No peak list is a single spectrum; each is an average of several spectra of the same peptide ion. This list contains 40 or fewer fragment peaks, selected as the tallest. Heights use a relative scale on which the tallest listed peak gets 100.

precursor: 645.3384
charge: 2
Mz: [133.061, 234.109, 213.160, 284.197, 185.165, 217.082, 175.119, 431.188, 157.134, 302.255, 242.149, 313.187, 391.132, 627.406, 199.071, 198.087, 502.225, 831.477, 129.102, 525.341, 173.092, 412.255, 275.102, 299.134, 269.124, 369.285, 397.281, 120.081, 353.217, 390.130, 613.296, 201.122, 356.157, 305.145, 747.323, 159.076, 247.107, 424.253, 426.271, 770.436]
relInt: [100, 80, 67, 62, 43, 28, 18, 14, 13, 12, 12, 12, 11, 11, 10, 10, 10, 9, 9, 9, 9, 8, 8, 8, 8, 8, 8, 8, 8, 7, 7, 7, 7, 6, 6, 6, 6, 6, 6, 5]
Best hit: VLALQSSAAGSATN - very strong, 99%
Formula: C53H92N16O21 | Monoisotopic mass: 1288.6623 Da | Matched intensity: 72% | Protein's organism: Escherichia coli | Residues whose order the peaks leave open: V1-L2, S6-A8, A9-S11
Identified fragments:
m/z 133.061: y1
m/z 159.076: int(SA)
m/z 173.092: int(AT)
m/z 185.165: a2
m/z 213.160: b2
m/z 217.082: y2-NH3
m/z 234.109: y2
m/z 242.149: int(LQ)
m/z 284.197: b3
m/z 305.145: y3
m/z 313.187: int(ALQ)
m/z 369.285: a4
m/z 397.281: b4
m/z 426.271: int(LALQ)
m/z 431.188: y5-H2O
m/z 502.225: y6-H2O
m/z 525.341: b5
m/z 747.323: y9-H2O
m/z 770.436: b8

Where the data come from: Biological source: Escherichia coli. Fragmentation was carried out by HCD.